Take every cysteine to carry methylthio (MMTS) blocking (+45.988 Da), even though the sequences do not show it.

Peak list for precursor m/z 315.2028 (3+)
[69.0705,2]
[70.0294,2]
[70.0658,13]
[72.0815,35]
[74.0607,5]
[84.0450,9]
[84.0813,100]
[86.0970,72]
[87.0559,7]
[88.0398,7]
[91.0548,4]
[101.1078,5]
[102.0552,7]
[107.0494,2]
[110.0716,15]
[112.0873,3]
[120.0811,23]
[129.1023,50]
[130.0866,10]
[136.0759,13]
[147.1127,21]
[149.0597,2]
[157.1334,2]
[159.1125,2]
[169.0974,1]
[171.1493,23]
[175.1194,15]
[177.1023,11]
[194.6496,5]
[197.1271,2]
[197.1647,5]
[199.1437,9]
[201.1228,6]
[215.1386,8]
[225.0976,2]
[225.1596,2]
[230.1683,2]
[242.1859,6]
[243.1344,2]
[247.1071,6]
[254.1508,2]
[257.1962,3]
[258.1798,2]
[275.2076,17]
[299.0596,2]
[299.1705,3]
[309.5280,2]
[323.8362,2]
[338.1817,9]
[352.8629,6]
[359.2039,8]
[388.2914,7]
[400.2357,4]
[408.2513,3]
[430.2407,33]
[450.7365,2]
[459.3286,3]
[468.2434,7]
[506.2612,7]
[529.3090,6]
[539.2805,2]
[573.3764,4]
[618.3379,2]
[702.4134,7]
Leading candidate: KLENAIKK
Match probability: 0.99
Modified residues: none; Molecular formula: C42H78N12O12; Share of listed intensity explained: 55%; Cleavages seen: 7 of 7; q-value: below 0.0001; Protein match: Mannan polymerase complexes subunit MNN9 (MNN9, P39107); Location: 162-169; Organism: Saccharomyces cerevisiae; Precursor neutral mass: 942.587 Da
Identified fragments:
mz,ion
84.08,K-NH3 immonium
86.10,L/I immonium
129.10,y1-H2O
147.11,y1
275.21,y2
130.09,y1-NH3
84.05,E-H2O immonium
388.29,y3
102.06,E immonium
702.41,y6
468.24,b4-NH3
87.06,N immonium
242.19,b2
194.65,y3^2
74.06,y1^2
101.11,a1
573.38,y5
257.20,y2-H2O
299.17,NAI internal
459.33,y4
408.25,y7^2
539.28,b5-NH3
225.16,b2-NH3
309.53,precursor-NH3^3
230.17,y4^2
258.18,y2-NH3

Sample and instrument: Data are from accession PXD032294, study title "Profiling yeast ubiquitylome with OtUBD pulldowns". The biological source of the sample is Saccharomyces cerevisiae. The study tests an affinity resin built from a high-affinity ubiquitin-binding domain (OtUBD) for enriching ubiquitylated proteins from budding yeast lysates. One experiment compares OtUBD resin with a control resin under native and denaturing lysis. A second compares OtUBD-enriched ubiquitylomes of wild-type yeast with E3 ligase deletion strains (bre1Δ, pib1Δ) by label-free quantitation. Sample details: material: whole cell lysate, affinity pulldown eluate; medium: YPD; time: mid-exponential phase. Digest: trypsin. Data were collected on Q Exactive.